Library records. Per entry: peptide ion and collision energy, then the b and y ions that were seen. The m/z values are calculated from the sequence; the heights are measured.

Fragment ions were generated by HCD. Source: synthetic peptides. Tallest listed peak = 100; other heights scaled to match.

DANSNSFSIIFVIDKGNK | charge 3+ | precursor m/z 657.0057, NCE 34
147.113|33 (y1)
187.071|48 (b2)
261.156|30 (y2)
301.114|15 (b3)
318.177|19 (y3)
446.272|35 (y4)
460.764|9 (y8^2)
517.306|17 (y9^2)
561.299|39 (y5)
617.364|15 (y11^2)
674.383|56 (y6)
690.898|11 (y12^2)
734.414|7 (y13^2)
773.452|44 (y7)
791.435|19 (y14^2)
834.951|11 (y15^2)
891.973|9 (y16^2)
920.520|100 (y8)
1033.604|56 (y9)
1146.688|15 (y10)
1233.720|22 (y11)
1380.789|9 (y12)

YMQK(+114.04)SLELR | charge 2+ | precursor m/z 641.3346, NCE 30
175.119|27 (y1)
288.203|47 (y2)
295.111|20 (b2)
417.246|25 (y3)
423.170|14 (b3)
430.253|4 (y6^2)
494.283|28 (y7^2)
530.330|19 (y4)
559.803|32 (y8^2)
617.362|100 (y5)
665.308|8 (b4)
859.500|85 (y6)
865.424|4 (b6)
987.558|96 (y7)
994.466|4 (b7)
1118.599|13 (y8)

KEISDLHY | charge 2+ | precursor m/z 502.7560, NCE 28
182.081|9 (y1)
258.145|11 (b2)
319.140|68 (y2)
371.229|14 (b3)
412.219|84 (b7^2)
432.224|59 (y3)
547.251|9 (y4)
573.288|48 (b5)
634.283|48 (y5)
686.372|82 (b6)
747.367|98 (y6)
823.431|14 (b7)
876.410|100 (y7)

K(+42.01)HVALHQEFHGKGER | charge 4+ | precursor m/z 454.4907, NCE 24
175.119|10 (y1)
245.143|4 (y4^2)
273.653|30 (y5^2)
308.172|44 (b2)
342.183|10 (y6^2)
361.183|33 (y3)
363.181|2 (y9^3)
364.714|45 (b6^2)
407.240|12 (b3)
408.867|43 (y10^3)
415.717|31 (y7^2)
423.888|17 (b10^3)
428.743|19 (b7^2)
442.895|12 (b11^3)
446.562|15 (y11^3)
470.241|33 (y12^3)
478.277|19 (b4)
480.238|32 (y8^2)
485.593|29 (b12^3)
489.278|10 (y4)
493.264|28 (b8^2)
503.264|100 (y13^3)
544.268|78 (y9^2)
546.299|30 (y5)
547.615|13 (b14^3)
548.950|90 (y14^3)
566.799|12 (b9^2)
591.361|42 (b5)
612.797|25 (y10^2)
635.328|11 (b10^2)
669.339|3 (y11^2)
683.358|3 (y6)
704.858|17 (y12^2)
728.420|8 (b6)
754.392|2 (y13^2)
1132.590|2 (b9)

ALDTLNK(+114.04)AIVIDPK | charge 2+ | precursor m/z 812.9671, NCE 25
147.113|3 (y1)
185.128|4 (b2)
244.166|100 (y2)
300.155|6 (b3)
359.193|26 (y3)
401.203|12 (b4)
472.277|11 (y4)
514.287|5 (b5)
571.345|30 (y5)
612.869|5 (y10^2)
628.330|4 (b6)
663.393|17 (y11^2)
684.429|11 (y6)
720.906|23 (y12^2)
755.466|22 (y7)
777.448|4 (y13^2)
870.468|16 (b7)
941.505|9 (b8)
997.604|11 (y8)
1054.589|21 (b9)
1111.647|29 (y9)
1153.658|14 (b10)
1224.731|8 (y10)
1266.742|19 (b11)
1325.779|4 (y11)
1381.769|40 (b12)
1440.806|4 (y12)

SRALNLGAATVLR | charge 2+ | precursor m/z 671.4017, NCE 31
175.119|100 (y1)
244.140|28 (b2)
288.203|11 (y2)
315.178|8 (b3)
387.271|4 (y3)
392.227|6 (b8^2)
427.746|6 (b9^2)
428.262|6 (b4)
478.270|12 (b10^2)
488.319|7 (y4)
542.305|12 (b5)
559.356|12 (y5)
627.886|7 (y12^2)
630.393|13 (y6)
655.389|11 (b6)
687.415|75 (y7)
712.410|8 (b7)
783.447|14 (b8)
800.499|31 (y8)
854.484|16 (b9)
914.542|37 (y9)
955.532|23 (b10)
1027.626|24 (y10)
1054.600|34 (b11)
1098.663|50 (y11)
1167.684|54 (b12)

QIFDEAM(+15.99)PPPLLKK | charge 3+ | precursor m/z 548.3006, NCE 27
147.113|7 (y1)
242.150|5 (b2)
275.208|3 (y2)
348.244|3 (y6^2)
396.771|46 (y7^2)
470.288|7 (y8^2)
505.807|4 (y9^2)
570.328|9 (y10^2)
598.429|7 (y5)
627.842|24 (y11^2)
633.288|5 (b5)
695.481|18 (y6)
701.376|29 (y12^2)
704.325|18 (b6)
757.918|2 (y13^2)
792.534|100 (y7)
851.360|4 (b7)
939.570|1 (y8)

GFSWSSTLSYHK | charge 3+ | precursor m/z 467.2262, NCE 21
147.113|2 (y1)
205.097|15 (b2)
284.172|1 (y2)
292.129|4 (b3)
418.219|1 (y7^2)
447.235|2 (y3)
461.735|12 (y8^2)
534.267|9 (y4)
554.775|17 (y9^2)
598.291|100 (y10^2)
647.351|3 (y5)
748.399|3 (y6)
835.431|5 (y7)
922.463|20 (y8)

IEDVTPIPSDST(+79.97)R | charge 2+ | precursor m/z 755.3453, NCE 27
175.119|3 (y1)
243.134|16 (b2)
358.161|29 (b3)
428.184|1 (y7^2)
443.165|2 (y3)
457.229|11 (b4)
476.710|3 (y8^2)
527.234|4 (y9^2)
558.277|18 (b5)
655.330|4 (b6)
742.277|44 (y6)
768.414|6 (b7)
952.414|100 (y8)
1053.461|35 (y9)
1152.530|5 (y10)
1267.557|12 (y11)